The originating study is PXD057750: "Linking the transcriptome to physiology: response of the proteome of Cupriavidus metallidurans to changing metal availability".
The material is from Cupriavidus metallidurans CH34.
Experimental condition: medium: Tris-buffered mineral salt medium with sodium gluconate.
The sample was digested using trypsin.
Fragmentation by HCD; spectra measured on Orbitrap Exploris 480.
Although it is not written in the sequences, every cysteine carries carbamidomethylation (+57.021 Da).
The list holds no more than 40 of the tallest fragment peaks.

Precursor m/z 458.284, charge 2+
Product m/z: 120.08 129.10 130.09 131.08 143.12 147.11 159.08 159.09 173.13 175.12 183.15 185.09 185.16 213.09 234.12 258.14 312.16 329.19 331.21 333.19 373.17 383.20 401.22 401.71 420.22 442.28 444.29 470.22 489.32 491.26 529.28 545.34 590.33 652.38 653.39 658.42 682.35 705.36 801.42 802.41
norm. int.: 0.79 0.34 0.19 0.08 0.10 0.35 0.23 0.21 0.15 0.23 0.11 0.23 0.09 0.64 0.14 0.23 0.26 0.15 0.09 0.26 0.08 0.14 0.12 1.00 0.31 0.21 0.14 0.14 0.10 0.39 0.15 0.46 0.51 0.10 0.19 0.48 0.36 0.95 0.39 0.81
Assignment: TGVITLGVR
Estimated confidence: 99%
Next best: n/a
PTMs: none
Bonds covered: 6 of 8
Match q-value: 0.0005
Protein's organism: Cupriavidus metallidurans
Observed mass: 914.553 Da
Peptide ends: one end was not made by the enzyme
Residues whose order the peaks leave open: T1-G2, G7-V8
Fragment assignments: {"175.12": "y_1", "331.21": "y_3", "444.29": "y_4", "545.34": "y_5", "658.42": "y_6", "159.08": "b_2", "258.14": "b_3", "131.08": "a_2"}